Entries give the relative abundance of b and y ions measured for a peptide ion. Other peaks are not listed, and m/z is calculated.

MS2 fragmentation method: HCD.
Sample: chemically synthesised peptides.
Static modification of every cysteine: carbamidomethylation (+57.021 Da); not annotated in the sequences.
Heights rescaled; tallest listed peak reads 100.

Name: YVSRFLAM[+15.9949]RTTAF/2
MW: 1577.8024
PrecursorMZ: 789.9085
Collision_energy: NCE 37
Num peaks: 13
166.086 67 y1
237.123 52 y2
263.139 100 b2
350.171 11 b3
506.272 68 b4
570.803 9 b9++
595.320 39 y5
653.341 33 b5
707.369 16 b12++
766.425 56 b6
837.462 80 b7
984.497 13 b8
1073.545 11 y9

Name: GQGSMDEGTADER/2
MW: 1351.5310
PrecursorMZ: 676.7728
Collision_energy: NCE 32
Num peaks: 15
175.119 22 y1
186.087 57 b2
243.109 13 b3
304.162 64 y2
330.141 6 b4
419.188 12 y3
490.226 21 y4
584.233 2 y11++
591.273 19 y5
648.295 85 y6
777.337 66 y7
892.364 100 y8
1023.405 50 y9
1110.437 27 y10
1167.458 99 y11

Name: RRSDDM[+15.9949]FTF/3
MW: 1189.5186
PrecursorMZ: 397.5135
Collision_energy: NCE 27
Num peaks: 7
166.086 100 y1
258.138 13 b4++
267.134 9 y2
315.651 73 b5++
389.169 85 b6++
462.703 39 b7++
513.227 22 b8++

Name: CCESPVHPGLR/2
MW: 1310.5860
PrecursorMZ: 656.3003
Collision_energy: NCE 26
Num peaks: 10
175.119 25 y1
321.069 27 b2
442.277 100 y4
450.111 18 b3
537.143 19 b4
579.336 26 y5
775.457 72 y7
862.489 46 y8
870.323 58 b7
991.532 26 y9

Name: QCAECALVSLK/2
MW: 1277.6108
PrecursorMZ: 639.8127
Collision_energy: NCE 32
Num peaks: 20
147.113 44 y1
260.197 23 y2
289.096 21 b2
347.229 100 y3
360.134 7 b3
395.728 4 y7++
446.297 44 y4
460.250 1 y8++
489.176 6 b4
559.381 28 y5
575.783 3 y10++
630.419 40 y6
649.207 1 b5
720.244 4 b6
790.449 65 y7
833.328 3 b7
919.492 38 y8
990.529 56 y9
1132.513 1 b10
1150.559 8 y10

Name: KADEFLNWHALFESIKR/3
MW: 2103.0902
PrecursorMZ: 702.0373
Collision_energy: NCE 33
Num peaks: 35
175.119 94 y1
200.139 15 b2
252.169 2 y4++
303.214 7 y2
315.166 13 b3
390.224 3 y6++
416.298 4 y3
444.209 4 b4
482.285 7 y8++
503.330 29 y4
550.814 43 y9++
571.275 56 b9++
591.277 9 b5
606.793 54 b10++
632.373 32 y5
643.854 17 y10++
663.336 20 b11++
700.875 20 y11++
704.361 14 b6
736.870 5 b12++
757.417 21 y12++
779.441 74 y6
801.391 18 b13++
818.404 21 b7
830.952 23 y13++
844.907 5 b14++
892.525 72 y7
895.473 17 y14++
952.986 43 y15++
963.562 100 y8
988.505 52 y16++
1004.484 30 b8
1100.621 34 y9
1286.700 6 y10
1400.743 4 y11